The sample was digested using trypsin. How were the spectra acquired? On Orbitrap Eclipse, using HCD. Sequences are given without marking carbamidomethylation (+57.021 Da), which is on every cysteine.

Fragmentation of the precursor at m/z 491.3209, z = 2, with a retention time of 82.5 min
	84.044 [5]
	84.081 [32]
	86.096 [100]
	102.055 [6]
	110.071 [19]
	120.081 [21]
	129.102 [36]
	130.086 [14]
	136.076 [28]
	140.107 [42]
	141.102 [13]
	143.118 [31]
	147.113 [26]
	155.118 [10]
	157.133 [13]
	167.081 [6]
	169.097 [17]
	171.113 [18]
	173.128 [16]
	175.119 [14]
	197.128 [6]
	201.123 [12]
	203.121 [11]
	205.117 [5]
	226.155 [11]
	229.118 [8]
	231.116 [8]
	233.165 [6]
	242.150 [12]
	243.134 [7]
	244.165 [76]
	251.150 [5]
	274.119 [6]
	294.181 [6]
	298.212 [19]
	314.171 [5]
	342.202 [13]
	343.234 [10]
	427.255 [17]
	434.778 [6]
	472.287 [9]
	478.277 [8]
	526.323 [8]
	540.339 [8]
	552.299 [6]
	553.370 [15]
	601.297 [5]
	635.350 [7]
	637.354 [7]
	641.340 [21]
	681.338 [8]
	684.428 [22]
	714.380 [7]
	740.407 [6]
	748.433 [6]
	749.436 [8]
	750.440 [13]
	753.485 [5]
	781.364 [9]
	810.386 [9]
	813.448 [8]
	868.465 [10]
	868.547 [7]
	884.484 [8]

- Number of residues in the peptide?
  8 residues in total.

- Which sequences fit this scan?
  LK(prop)ELVVPK
How sure: 0.90

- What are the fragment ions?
  84.044: Imm-E-H2O | 84.081: Imm-K-NH3 | 86.096: Imm-L/I | 102.055: Imm-E | 129.102: y1-H2O | 130.086: y1-NH3 | 147.113: y1 | 226.155: y2-H2O | 244.165: y2 | 298.212: b2 | 342.202: int ELV | 343.234: y3 | 427.255: b3 | 434.778: y7^2 | 526.323: int K(prop)ELV | 540.339: b4 | 684.428: y6 | 868.547: y7

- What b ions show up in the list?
  b2, b3 and b4.